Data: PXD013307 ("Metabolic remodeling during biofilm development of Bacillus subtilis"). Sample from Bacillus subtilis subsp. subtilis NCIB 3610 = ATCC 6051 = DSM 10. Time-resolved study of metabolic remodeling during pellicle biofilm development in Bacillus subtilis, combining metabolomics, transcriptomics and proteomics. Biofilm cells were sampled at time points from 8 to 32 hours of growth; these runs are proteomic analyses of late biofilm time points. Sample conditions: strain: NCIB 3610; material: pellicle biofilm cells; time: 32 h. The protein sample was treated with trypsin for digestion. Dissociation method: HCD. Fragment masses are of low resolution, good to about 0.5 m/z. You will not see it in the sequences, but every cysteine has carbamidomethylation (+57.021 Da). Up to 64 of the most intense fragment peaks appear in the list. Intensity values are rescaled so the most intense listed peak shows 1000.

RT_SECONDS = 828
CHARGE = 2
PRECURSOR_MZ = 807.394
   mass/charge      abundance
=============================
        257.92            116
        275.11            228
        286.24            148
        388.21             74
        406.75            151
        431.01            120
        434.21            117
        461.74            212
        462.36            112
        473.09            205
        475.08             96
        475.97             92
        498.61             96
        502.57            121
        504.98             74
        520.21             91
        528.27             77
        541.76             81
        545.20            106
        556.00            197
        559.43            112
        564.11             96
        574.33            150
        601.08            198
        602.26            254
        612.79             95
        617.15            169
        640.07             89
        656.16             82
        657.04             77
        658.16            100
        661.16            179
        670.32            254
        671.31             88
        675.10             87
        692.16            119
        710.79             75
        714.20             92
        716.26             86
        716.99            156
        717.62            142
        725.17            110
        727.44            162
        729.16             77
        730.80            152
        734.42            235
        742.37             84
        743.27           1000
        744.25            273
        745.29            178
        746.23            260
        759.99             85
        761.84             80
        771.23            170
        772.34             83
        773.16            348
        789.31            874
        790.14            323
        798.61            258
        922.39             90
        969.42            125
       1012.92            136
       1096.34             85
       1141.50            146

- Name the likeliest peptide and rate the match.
  * KGTADEEHEVQDKK (prob. 99%)

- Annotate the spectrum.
  275.11 y2
473.09 b5
602.26 b6
617.15 y5
714.20 b7-NH3
729.16 y6-NH3
743.27 y13^2
746.23 y6
1096.34 b10
1141.50 y9

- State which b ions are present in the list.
  b5, b6 and b10.